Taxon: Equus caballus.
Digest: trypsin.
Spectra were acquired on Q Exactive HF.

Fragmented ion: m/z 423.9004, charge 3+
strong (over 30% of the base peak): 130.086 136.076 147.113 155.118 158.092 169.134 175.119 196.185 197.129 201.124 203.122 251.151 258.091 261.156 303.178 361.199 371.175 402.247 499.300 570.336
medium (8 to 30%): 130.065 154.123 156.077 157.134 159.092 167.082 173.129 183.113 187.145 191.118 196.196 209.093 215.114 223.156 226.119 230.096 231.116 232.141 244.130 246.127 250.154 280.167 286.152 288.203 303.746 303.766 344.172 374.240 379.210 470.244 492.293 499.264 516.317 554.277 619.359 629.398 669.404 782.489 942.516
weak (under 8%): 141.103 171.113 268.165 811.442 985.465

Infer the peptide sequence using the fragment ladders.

The precursor sits at m/z 423.9004 with charge 3+, so the neutral mass is 1268.679 Da.

Here is the y series, read from the C-terminus and starting from water plus a proton (19.018):
y1 175.119: +156.101 = R
y2 232.141: +57.022 = G
y3 303.178: +71.037 = A
y4 402.247: +99.069 = V
y5 499.300: +97.053 = P
y6 570.336: +71.036 = A
y7 669.404: +99.068 = V
y8 782.489: +113.085 = L/I
y9 942.516: +160.027 = C(+57.02)
Beyond the last y ion, up to the whole peptide (MH+): 327.17 = unidentified residues

Result: [327.17]C(cam)LVAPVAGR, incomplete where a mass is shown. L stands for leucine or isoleucine, which have the same mass.

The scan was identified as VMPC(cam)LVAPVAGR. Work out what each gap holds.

The gap of 327.17 is VMP, calculated 327.162.
Peptide mass: 1268.673 Da (calculated).

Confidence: 99%
Interpreted peaks: 158.09 = y1-NH3 | 175.12 = y1 | 203.12 = a2 | 215.11 = y2-NH3 | 231.12 = b2 | 232.14 = y2 | 250.15 = y5++ | 268.17 = int VAP | 286.15 = y3-NH3 | 303.18 = y3 | 371.18 = int PC(cam)L | 402.25 = y4 | 470.24 = int PC(cam)LV | 499.30 = y5 | 570.34 = y6 | 669.40 = y7 | 782.49 = y8 | 942.52 = y9